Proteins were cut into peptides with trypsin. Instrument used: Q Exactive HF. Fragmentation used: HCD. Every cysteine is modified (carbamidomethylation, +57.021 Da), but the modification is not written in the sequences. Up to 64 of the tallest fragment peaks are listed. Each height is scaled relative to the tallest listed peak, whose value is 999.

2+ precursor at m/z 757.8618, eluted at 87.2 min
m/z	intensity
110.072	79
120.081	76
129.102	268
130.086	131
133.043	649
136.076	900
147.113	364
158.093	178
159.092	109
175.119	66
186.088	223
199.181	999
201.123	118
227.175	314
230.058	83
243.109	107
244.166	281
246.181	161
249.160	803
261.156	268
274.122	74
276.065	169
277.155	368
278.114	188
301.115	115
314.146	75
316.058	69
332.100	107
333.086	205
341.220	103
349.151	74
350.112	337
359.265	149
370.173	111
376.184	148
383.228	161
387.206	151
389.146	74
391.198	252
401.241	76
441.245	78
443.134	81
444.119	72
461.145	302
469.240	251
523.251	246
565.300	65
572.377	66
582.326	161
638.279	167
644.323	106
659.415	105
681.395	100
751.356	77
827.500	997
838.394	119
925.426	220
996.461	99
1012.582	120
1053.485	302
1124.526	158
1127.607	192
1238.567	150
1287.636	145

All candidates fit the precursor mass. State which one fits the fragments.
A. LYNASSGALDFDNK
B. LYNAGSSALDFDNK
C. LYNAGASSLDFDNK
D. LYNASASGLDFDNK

Answer: C

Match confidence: 0.99
Fragment ions: 120.081 = Imm-F | 129.102 = y1-H2O | 130.086 = y1-NH3 | 136.076 = Imm-Y | 147.113 = y1 | 243.109 = internal NAG | 249.160 = a2 | 261.156 = y2 | 277.155 = b2 | 314.146 = internal NAGA | 349.151 = internal YNA | 376.184 = y3 | 391.198 = b3 | 523.251 = y4 | 638.279 = y5 | 751.356 = y6 | 838.394 = y7 | 925.426 = y8 | 996.461 = y9 | 1053.485 = y10 | 1124.526 = y11 | 1238.567 = y12